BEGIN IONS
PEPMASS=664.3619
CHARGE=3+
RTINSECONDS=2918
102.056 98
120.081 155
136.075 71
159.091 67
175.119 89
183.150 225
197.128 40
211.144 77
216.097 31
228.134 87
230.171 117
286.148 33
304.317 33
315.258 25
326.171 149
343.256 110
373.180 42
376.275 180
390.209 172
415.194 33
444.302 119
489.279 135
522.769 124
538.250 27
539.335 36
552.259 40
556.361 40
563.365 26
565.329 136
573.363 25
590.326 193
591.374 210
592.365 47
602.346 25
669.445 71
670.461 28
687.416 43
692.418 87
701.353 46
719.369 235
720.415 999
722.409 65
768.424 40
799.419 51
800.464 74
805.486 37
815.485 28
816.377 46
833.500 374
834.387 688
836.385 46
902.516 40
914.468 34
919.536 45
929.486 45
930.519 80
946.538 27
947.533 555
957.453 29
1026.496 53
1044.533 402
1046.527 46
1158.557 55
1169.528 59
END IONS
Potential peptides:
1. [TMT6plex]-ITFEINPLDETVSQR: very high
Mods: a TMT 6/10/11-plex tag on the N-terminus
Formula: C85[13C]4H144N21[15N]O29
Bonds covered: 12 of 14
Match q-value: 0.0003
Precursor neutral mass: 1990.064 Da
Explained peaks: 175.119 = y1; 390.209 = y3; 489.279 = y4; 590.326 = y5; 719.369 = y6; 834.387 = y7; 1044.533 = y9; 522.769 = y9^2; 343.256 = b1; 444.302 = b2; 591.374 = b3; 720.415 = b4; 833.500 = b5; 947.533 = b6; 286.148 = y2-NH3; 373.180 = y3-NH3; 701.353 = y6-H2O; 816.377 = y7-H2O; 573.363 = b3-H2O; 815.485 = b5-H2O; 930.519 = b6-NH3; 315.258 = a1; 692.418 = a4; 183.150 = PL-CO internal; 211.144 = PL internal; 216.097 = SQ internal; 228.134 = IN internal; 326.171 = PLD internal; 102.056 = imm(E); 120.081 = imm(F); 230.171 = tag ion

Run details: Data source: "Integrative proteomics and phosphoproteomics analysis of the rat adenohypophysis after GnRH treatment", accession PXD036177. Sample source (organism): Rattus norvegicus. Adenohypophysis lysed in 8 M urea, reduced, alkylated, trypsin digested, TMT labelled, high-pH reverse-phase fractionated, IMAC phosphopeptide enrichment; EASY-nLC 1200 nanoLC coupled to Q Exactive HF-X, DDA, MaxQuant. The peptides result from digestion with trypsin. These are HCD spectra.